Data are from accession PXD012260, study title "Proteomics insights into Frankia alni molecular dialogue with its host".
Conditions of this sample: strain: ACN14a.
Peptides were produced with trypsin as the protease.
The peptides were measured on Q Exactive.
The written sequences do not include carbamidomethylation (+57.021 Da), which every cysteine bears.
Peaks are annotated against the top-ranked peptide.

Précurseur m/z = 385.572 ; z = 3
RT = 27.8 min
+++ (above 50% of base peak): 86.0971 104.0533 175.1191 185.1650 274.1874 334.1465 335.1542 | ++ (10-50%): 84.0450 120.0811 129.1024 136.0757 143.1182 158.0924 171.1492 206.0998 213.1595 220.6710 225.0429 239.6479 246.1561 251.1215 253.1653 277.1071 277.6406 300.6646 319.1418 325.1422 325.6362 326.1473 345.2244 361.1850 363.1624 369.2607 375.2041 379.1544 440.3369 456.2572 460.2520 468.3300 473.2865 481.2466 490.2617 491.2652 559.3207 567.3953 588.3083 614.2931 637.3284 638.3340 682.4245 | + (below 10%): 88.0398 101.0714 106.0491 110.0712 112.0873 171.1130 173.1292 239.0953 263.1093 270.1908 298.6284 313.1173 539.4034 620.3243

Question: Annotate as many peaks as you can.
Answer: [(175.1191, "y1"), (246.1561, "y2"), (345.2244, "y3"), (473.2865, "y4"), (588.3083, "y5"), (270.1908, "b2"), (369.2607, "b3"), (468.3300, "b4"), (567.3953, "b5"), (682.4245, "b6"), (158.0924, "y1-NH3"), (456.2572, "y4-NH3"), (253.1653, "b2-NH3"), (440.3369, "a4"), (539.4034, "a5"), (84.0450, "imm(Q-NH3)"), (86.0971, "imm(L/I)"), (88.0398, "imm(D)"), (101.0714, "imm(Q)"), (112.0873, "imm(R-NH3)")]

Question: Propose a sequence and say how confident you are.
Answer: LRVVVDQVAR [secure, 99%]